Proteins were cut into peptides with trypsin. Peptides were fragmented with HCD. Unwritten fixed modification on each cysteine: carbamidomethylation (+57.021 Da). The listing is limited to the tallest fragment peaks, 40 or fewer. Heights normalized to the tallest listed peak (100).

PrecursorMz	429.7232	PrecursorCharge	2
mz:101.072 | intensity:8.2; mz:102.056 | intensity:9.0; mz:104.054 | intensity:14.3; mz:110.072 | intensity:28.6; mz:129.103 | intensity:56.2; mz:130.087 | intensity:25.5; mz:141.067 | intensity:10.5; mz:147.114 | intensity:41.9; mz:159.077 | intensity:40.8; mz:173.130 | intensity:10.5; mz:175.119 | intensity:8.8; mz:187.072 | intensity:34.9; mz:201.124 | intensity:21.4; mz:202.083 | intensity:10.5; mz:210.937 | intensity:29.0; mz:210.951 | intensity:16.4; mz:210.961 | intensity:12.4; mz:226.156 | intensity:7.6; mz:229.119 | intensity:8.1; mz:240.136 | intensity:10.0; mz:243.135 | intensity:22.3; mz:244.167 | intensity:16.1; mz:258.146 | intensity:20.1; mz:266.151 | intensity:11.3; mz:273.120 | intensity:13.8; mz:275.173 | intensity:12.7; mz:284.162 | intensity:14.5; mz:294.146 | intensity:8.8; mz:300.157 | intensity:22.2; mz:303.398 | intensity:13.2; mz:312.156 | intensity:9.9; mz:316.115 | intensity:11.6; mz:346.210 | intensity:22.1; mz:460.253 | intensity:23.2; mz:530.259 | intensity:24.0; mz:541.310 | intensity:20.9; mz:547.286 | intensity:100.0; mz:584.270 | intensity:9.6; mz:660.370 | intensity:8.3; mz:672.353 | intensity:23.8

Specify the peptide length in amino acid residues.
Residues: 8.

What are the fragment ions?
- 547.286: y(5)
- 129.103: y(1)-18
- 147.114: y(1)
- 130.087: y(1)-17
- 530.259: y(5)-17
- 460.253: y(4)
- 346.210: y(3)
- 258.146: y(2)-17
- 284.162: a(3)
- 273.120: int. SNA
- 275.173: y(2)
- 312.156: b(3)
- 584.270: b(6)
- 294.146: b(3)-18
- 660.370: y(6)
- 101.072: immonium Q

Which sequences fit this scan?
(pyro)-QSISNAQK (confident)

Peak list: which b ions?
b3 and b6.

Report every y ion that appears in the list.
y1, y2, y3, y4, y5 and y6.

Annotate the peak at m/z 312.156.
At m/z 312.156: b(3), corresponding to the first 3 residues (QSI), charge 1+.